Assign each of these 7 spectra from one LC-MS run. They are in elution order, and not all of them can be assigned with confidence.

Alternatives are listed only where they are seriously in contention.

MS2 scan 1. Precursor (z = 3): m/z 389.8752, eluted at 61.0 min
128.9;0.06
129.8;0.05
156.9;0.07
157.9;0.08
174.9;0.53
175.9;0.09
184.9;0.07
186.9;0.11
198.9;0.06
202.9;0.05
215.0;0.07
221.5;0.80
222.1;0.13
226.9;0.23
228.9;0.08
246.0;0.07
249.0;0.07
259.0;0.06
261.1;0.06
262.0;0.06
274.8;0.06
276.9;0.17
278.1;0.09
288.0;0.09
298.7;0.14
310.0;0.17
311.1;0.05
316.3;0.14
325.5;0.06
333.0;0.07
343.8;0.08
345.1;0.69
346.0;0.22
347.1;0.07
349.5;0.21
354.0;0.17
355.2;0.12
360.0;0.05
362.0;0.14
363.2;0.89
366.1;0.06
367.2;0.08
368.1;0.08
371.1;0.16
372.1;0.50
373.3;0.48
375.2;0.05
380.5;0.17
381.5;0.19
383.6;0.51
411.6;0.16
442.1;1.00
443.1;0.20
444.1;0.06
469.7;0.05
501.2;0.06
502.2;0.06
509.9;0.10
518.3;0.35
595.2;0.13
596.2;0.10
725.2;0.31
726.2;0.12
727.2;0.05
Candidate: MVHIDEPGIR isolated at M+1
Conf.: 99%
Bond coverage: 7 of 9; Protein: tRNA-dihydrouridine synthase B (dusB, P0ABT7); Order not shown by the fragments: V2-I4
Fragment annotation: 174.9 (y1); 221.5 (y4^2); 288.0 (y2); 298.7 (b5^2); 343.8 (y6^2); 345.1 (y3); 354.0 (b6-H2O^2); 363.2 (b6^2); 383.6 (parent-H2O^3); 411.6 (b7^2); 442.1 (y4); 443.1 (y4 isotope); 518.3 (y9^2); 725.2 (b6); 726.2 (b6 isotope)

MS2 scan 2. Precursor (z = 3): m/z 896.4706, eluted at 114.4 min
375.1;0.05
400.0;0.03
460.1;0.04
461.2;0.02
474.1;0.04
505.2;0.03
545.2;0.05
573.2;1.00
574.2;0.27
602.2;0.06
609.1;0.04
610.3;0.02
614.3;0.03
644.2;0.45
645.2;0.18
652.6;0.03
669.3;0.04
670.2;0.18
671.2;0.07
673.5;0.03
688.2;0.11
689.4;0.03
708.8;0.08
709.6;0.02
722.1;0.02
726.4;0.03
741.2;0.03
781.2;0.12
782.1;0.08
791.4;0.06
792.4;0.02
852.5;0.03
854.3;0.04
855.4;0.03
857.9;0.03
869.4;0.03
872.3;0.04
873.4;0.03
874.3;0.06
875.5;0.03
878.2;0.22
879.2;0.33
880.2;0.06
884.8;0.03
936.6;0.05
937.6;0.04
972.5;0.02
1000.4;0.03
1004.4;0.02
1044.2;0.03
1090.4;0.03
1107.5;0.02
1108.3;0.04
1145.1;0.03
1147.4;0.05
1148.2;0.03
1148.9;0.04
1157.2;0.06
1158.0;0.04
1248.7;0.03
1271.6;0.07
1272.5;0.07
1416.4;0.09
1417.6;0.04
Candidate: KSAIPMGC[+57.0215]VLTLPATGSESNAGAVISR
Conf.: 90%
Bond coverage: 10 of 26; Protein: NADPH-dependent aldehyde reductase YqhD (yqhD, Q46856); Order not shown by the fragments: K1-I4, P5-V9, L10-L12, P13-T15, S17-E18, S19-A21, I25-R27
Fragment annotation: 375.1 (y3); 400.0 (b4); 474.1 (y4); 545.2 (y5); 602.2 (y6); 708.8 (y15^2); 872.3 (y18^2); 874.3 (y9); 875.5 (y9 isotope); 1090.4 (y11); 1107.5 (b23^2); 1147.4 (y12); 1271.6 (b12); 1272.5 (b12 isotope); 1416.4 (y15); 1417.6 (y15 isotope)

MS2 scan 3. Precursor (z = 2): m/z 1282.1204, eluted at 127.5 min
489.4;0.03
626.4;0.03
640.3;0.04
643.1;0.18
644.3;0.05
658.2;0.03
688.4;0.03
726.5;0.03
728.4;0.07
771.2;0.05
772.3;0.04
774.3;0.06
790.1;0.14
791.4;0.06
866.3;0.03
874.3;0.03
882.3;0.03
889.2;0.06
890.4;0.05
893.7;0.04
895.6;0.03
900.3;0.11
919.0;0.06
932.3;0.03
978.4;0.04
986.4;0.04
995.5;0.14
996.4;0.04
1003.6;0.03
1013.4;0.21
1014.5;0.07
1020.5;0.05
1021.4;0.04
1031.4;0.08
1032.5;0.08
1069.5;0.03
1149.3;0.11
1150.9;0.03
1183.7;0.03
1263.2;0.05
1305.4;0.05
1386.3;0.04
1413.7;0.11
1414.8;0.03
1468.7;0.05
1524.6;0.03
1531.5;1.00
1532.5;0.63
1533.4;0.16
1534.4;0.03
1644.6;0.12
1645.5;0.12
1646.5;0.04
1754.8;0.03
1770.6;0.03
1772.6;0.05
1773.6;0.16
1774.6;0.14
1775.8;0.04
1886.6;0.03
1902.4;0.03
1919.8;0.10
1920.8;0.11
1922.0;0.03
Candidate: TTDVTGTIELPEGVEMVM[+15.9949]PGDNIK isolated at M+1
Conf.: 75%
Close rivals: TTDVTGTIELPEGVEMVM[+15.9949]PGDN[+0.9840]IK (confidence 15%)
The extra dalton could be deamidation or an isotope peak.
Protein: Elongation factor Tu (tufA, P0A6N3)
Fragment annotation, assuming the first: 643.1 (y6); 644.3 (y6 isotope); 658.2 (b7-H2O); 771.2 (b8-H2O); 790.1 (y7); 889.2 (y8); 900.3 (b9-H2O); 1013.4 (b10-H2O); 1014.5 (b10-H2O isotope); 1031.4 (b10); 1149.3 (y10); 1305.4 (y12); 1413.7 (b14); 1414.8 (b14 isotope); 1524.6 (b15-H2O); 1531.5 (y14); 1532.5 (y14 isotope); 1644.6 (y15); 1645.5 (y15 isotope); 1772.6 (b17); 1773.6 (y16); 1774.6 (y16 isotope); 1886.6 (y17); 1919.8 (b18); 1920.8 (b18 isotope)

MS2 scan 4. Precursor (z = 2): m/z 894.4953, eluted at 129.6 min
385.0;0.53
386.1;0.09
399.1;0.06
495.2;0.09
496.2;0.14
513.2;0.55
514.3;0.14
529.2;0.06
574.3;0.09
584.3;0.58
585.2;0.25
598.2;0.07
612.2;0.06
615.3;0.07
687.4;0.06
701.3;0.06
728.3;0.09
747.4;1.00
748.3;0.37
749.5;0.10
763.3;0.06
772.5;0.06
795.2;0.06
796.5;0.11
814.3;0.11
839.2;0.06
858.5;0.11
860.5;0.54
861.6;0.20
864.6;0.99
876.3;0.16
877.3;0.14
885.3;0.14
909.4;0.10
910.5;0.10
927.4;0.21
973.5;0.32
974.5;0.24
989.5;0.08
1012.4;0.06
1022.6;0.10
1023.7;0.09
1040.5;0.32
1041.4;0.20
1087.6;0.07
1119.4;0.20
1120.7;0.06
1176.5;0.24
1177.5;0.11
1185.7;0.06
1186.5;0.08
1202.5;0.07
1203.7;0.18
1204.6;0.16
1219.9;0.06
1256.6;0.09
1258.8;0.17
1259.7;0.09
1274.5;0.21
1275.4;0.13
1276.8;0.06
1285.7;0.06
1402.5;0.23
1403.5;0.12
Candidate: TALDQGDLLLYAQPIR isolated at M+1
Conf.: 99%
Bond coverage: 8 of 15; Protein: Probable cyclic di-GMP phosphodiesterase PdeA (pdeA, P23842); Order not shown by the fragments: T1-Q5, G6-D7, P14-R16
Fragment annotation: 385.0 (y3); 386.1 (y3 isotope); 495.2 (y4-H2O); 496.2 (y4-NH3); 513.2 (y4); 514.3 (y4 isotope); 529.2 (b5); 584.3 (y5); 585.2 (y5 isotope); 701.3 (b7); 747.4 (y6); 748.3 (y6 isotope); 814.3 (b8); 860.5 (y7); 861.6 (y7 isotope); 909.4 (b9-H2O); 927.4 (b9); 973.5 (y8); 974.5 (y8 isotope); 1012.4 (a10); 1040.5 (b10); 1041.4 (b10 isotope); 1186.5 (b11-NH3); 1203.7 (b11); 1204.6 (b11 isotope); 1256.6 (b12-H2O); 1258.8 (y11); 1259.7 (y11 isotope); 1274.5 (b12); 1275.4 (b12 isotope)

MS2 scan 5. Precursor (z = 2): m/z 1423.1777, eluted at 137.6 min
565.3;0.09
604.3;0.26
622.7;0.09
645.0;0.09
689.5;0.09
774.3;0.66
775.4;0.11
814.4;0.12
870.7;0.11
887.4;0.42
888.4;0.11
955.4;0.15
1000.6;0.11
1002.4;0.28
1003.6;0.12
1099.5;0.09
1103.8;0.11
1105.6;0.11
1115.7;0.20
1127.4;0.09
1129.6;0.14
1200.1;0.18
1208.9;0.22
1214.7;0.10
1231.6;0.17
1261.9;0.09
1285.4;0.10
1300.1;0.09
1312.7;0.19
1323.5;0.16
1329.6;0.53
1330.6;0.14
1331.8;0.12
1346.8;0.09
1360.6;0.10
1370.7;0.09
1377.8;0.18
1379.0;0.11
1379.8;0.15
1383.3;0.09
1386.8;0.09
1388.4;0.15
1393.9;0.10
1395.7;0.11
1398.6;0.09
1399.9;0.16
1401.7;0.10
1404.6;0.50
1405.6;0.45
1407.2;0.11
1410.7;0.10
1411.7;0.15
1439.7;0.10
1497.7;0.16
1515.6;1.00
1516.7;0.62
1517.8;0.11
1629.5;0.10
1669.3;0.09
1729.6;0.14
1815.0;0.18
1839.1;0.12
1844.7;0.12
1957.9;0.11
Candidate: DNPVLIMGDM[+15.9949]NISPTDLDIGIGEENR isolated at M+1
Conf.: 70%
Close rivals: DNPVLIM[+15.9949]GDMNISPTDLDIGIGEENR isolated at M+1 (confidence 15%)
Same sequence; the site is what is uncertain.
Protein: Exodeoxyribonuclease III (xthA, P09030)
Fragment annotation, assuming the first: 604.3 (y5); 774.3 (y7); 775.4 (y7 isotope); 887.4 (y8); 888.4 (y8 isotope); 955.4 (b9); 1002.4 (y9); 1003.6 (y9 isotope); 1312.7 (b12-NH3); 1329.6 (b12); 1330.6 (b12 isotope); 1398.6 (b13-H2O); 1411.7 (y13-NH3); 1497.7 (y14-H2O); 1515.6 (y14); 1516.7 (y14 isotope); 1729.6 (b16); 1957.9 (b18)

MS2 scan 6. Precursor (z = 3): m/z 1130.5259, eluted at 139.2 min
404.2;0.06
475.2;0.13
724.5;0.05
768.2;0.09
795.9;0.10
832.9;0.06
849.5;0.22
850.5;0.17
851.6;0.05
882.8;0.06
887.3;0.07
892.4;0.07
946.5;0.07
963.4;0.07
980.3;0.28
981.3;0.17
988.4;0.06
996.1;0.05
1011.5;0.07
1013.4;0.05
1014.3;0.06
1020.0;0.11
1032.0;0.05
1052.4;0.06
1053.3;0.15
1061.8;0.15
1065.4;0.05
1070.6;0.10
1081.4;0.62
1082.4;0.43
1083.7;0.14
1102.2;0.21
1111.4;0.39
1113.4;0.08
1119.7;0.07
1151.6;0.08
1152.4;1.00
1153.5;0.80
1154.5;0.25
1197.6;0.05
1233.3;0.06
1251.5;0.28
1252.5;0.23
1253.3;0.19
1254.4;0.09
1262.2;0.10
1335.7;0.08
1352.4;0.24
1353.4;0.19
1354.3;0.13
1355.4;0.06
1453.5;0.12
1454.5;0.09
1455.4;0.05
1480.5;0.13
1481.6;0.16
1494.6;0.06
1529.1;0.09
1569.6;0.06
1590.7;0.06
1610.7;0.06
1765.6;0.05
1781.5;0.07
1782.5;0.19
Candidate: GTDELNEHTQQTVDNVQQTVATMN[+0.9840]QMAASVK
Conf.: 60%
Close rivals: GTDELNEHTQQTVDNVQQTVATMNQ[+0.9840]MAASVK (confidence 35%)
Same sequence; the site is what is uncertain.
Protein: Aerotaxis receptor (aer, P50466)
Fragment annotation, assuming the first: 404.2 (y4); 475.2 (y5); 795.9 (y15-H2O^2); 832.9 (b15-H2O^2); 849.5 (y8); 946.5 (b17-H2O^2); 963.4 (y9-NH3); 980.3 (y9); 981.3 (y9 isotope); 1081.4 (y10); 1082.4 (y10 isotope); 1111.4 (y30^3); 1119.7 (b20^2); 1152.4 (y11); 1153.5 (y11 isotope); 1251.5 (y12); 1252.5 (y12 isotope); 1262.2 (b23-H2O^2); 1352.4 (y13); 1353.4 (y13 isotope); 1453.5 (b13); 1454.5 (b13 isotope); 1480.5 (y14); 1529.1 (b28^2); 1590.7 (y15-H2O); 1781.5 (b16)

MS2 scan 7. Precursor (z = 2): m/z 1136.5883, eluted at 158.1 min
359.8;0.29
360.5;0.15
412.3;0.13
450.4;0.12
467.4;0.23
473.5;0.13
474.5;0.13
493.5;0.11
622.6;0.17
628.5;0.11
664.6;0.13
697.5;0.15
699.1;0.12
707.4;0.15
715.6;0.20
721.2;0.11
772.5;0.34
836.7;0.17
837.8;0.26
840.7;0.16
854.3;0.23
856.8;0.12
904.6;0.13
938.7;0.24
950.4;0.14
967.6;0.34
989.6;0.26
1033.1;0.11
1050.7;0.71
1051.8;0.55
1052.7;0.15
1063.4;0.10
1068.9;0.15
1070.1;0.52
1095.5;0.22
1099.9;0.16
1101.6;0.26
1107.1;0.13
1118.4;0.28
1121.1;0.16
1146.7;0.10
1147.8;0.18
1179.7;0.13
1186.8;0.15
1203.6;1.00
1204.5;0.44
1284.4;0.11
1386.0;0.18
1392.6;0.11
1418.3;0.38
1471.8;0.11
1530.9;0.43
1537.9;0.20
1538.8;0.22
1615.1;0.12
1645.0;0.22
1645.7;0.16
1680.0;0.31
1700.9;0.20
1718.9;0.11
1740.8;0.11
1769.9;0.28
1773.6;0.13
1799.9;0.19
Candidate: NTPVSELITLGEN[+0.9840]MGLENLAR
Conf.: 40%
Close rivals: NTPVSELITLGENMGLENLAR isolated at M+1 (confidence 5%)
The extra dalton could be deamidation or an isotope peak.
Fragment annotation, assuming the first: 412.3 (b4); 473.5 (y4); 628.5 (b6); 697.5 (y6-H2O); 715.6 (y6); 772.5 (y7); 836.7 (b8-H2O); 854.3 (b8); 1050.7 (b10-H2O); 1051.8 (b10-H2O isotope); 1147.8 (y10); 1645.0 (y15); 1799.9 (b17)

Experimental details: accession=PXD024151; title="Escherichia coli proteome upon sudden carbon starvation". Species of origin: Escherichia coli. Recorded for this sample: material: cells. The enzyme used for digestion was trypsin. Recorded with CID fragmentation (instrument: LTQ Orbitrap Elite). Fragments were measured at unit resolution, so match them within 0.5 m/z.